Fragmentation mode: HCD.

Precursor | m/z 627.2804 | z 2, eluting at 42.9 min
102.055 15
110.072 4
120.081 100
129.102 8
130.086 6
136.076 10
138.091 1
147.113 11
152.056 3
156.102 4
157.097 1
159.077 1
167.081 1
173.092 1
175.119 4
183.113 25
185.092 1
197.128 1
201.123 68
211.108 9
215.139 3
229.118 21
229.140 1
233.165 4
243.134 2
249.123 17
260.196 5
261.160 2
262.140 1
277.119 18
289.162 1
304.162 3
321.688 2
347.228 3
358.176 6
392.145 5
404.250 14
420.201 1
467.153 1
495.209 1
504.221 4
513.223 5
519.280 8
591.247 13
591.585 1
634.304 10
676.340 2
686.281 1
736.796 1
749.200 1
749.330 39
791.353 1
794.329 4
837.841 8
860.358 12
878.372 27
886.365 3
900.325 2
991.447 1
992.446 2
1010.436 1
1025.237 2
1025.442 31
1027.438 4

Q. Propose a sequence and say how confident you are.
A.
  EVFEDDDGSLK [0.99]

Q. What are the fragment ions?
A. 102.055: a(1) | 120.081: F immonium | 129.102: y(1)-H2O | 130.086: y(1)-NH3 | 147.113: y(1) | 201.123: a(2) | 211.108: b(2)-H2O | 229.118: b(2) | 249.123: internal-FE-CO | 260.196: y(2) | 277.119: internal-FE | 347.228: y(3) | 358.176: b(3)-H2O | 392.145: internal-FED | 404.250: y(4) | 504.221: y(9)-H2O(2+) | 513.223: y(9)(2+) | 519.280: y(5) | 634.304: y(6) | 749.330: y(7) | 860.358: y(8)-H2O | 878.372: y(8) | 1025.442: y(9)

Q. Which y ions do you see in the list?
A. y1, y2, y3, y4, y5, y6, y7, y8 and y9.

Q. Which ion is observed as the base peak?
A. It is F immonium at m/z 120.081: the immonium ion of phenylalanine.

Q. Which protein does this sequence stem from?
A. Histone-lysine N-methyltransferase 2A (KMT2A, Q03164), residues 1909 to 1919.